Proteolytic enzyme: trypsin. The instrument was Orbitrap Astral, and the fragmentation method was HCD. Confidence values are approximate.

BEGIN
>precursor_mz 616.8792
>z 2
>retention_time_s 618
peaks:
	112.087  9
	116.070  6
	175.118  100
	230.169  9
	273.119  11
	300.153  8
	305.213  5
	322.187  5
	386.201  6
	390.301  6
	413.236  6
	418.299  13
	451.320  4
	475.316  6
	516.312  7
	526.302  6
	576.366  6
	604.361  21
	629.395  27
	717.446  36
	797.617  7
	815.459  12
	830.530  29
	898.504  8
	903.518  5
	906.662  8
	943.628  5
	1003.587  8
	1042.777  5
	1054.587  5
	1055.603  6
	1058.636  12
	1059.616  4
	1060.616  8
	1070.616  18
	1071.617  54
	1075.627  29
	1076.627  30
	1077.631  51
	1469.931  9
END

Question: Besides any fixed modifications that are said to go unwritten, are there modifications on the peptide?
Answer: Yes, record a TMTpro tag on the N-terminus.

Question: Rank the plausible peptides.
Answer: [+304.2071]-LGELLLDR (highly likely, 90%) or [+304.2071]-LGELILDR (less likely, 10%)

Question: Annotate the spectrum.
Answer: imm. R-NH3 112.087, y1 175.118, y2-NH3 273.119, int(GEL) 300.153, whole tag 305.213, y3-NH3 386.201, a1 390.301, int(GELL) 413.236, b1 418.299, b2 475.316, y4 516.312, a3 576.366, b3 604.361, y5 629.395, b4 717.446, y7 815.459, b5 830.530, b7 1058.636

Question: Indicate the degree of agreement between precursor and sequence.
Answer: By calculation the m/z is 616.8803, which means an error of -1.8 ppm.